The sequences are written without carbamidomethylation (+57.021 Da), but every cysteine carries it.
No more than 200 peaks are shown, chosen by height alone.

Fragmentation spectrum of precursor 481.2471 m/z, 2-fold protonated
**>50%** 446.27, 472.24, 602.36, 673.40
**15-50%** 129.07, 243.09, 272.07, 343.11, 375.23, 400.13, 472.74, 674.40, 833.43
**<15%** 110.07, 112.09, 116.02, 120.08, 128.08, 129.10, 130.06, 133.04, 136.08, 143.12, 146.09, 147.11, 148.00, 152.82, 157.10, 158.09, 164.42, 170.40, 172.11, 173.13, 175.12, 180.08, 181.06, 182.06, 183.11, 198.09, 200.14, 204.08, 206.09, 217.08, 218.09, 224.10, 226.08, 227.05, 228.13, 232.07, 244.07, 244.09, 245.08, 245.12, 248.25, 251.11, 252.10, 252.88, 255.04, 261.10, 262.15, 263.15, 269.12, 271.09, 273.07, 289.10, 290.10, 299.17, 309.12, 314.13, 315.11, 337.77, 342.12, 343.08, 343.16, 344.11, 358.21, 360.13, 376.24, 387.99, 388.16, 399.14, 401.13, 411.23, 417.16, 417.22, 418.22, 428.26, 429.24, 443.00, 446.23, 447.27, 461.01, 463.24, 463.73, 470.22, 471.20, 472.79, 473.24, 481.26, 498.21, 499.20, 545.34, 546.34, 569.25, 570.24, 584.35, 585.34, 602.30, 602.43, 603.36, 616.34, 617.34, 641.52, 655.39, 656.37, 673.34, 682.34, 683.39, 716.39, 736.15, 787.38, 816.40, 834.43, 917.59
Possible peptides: {"QCAGVALSR": "99%"}
PTMs: only the fixed ones | Molecular formula: C38H68N14O13S | Theoretical neutral mass: 960.4811 Da | Share of listed intensity explained: 81% | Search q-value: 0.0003
Peak annotations: [(472.24, "parent-H2O++"), (673.40, "y7"), (602.36, "y6"), (446.27, "y4"), (472.74, "parent-H2O++ M+1"), (129.07, "internal AG"), (272.07, "b2-NH3"), (343.11, "b3-NH3"), (400.13, "b4-NH3"), (674.40, "y7 M+1"), (833.43, "y8"), (375.23, "y3"), (545.34, "y5"), (271.09, "b2-H2O"), (603.36, "y6 M+1"), (262.15, "y2"), (175.12, "y1"), (289.10, "b2"), (447.27, "y4 M+1"), (245.12, "y2-NH3"), (228.13, "internal AGV"), (129.10, "internal GV-CO"), (569.25, "b6-H2O"), (834.43, "y8 M+1"), (133.04, "C(cam) immonium"), (546.34, "y5 M+1"), (499.20, "b5-NH3"), (498.21, "b5-H2O"), (358.21, "y3-NH3"), (399.14, "b4-H2O"), (158.09, "y1-NH3"), (342.12, "b3-H2O"), (261.10, "a2"), (232.07, "internal CA"), (682.34, "b7-H2O"), (299.17, "internal AGVA"), (429.24, "y4-NH3"), (360.13, "b3"), (204.08, "internal CA-CO"), (112.09, "R-NH3 immonium"), (655.39, "y7-H2O"), (344.11, "b3-NH3 M+1"), (656.37, "y7-NH3"), (376.24, "y3 M+1"), (585.34, "y6-NH3"), (584.35, "y6-H2O"), (428.26, "y4-H2O"), (273.07, "b2-NH3 M+1"), (401.13, "b4-NH3 M+1"), (816.40, "y8-NH3"), (417.22, "y8++"), (157.10, "internal GV"), (787.38, "b8"), (417.16, "b4"), (473.24, "parent-H2O++ M+2"), (263.15, "y2 M+1"), (388.16, "internal CAGV"), (290.10, "b2 M+1")]

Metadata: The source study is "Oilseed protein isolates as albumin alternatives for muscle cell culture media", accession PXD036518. The proteins had been digested by trypsin. Measured on Orbitrap Exploris 480 (HCD).